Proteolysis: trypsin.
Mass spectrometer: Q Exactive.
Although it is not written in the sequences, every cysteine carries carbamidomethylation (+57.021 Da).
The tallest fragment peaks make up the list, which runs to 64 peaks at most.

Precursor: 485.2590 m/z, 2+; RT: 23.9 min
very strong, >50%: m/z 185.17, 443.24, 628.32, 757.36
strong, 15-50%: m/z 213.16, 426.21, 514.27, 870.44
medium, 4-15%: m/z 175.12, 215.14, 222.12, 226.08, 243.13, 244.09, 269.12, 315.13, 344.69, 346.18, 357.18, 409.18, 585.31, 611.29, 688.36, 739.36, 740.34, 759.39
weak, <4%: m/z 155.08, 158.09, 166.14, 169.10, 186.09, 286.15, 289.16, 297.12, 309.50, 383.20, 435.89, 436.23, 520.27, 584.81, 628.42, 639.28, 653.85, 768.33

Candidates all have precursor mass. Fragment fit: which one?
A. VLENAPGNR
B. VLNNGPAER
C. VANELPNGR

A

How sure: very high
Assigned peaks: {"175.12": "y1", "289.16": "y2", "346.18": "y3", "443.24": "y4", "222.12": "y4^2", "514.27": "y5", "628.32": "y6", "757.36": "y7", "870.44": "y8", "213.16": "b2", "158.09": "y1-NH3", "426.21": "y4-NH3", "611.29": "y6-NH3", "739.36": "y7-H2O", "740.34": "y7-NH3", "185.17": "a2", "155.08": "internal PG", "169.10": "internal AP", "186.09": "internal NA", "215.14": "internal LE-CO", "226.08": "internal EN-H2O", "243.13": "internal LE", "244.09": "internal EN", "269.12": "internal PGN", "297.12": "internal ENA-H2O", "315.13": "internal ENA", "357.18": "internal LEN"}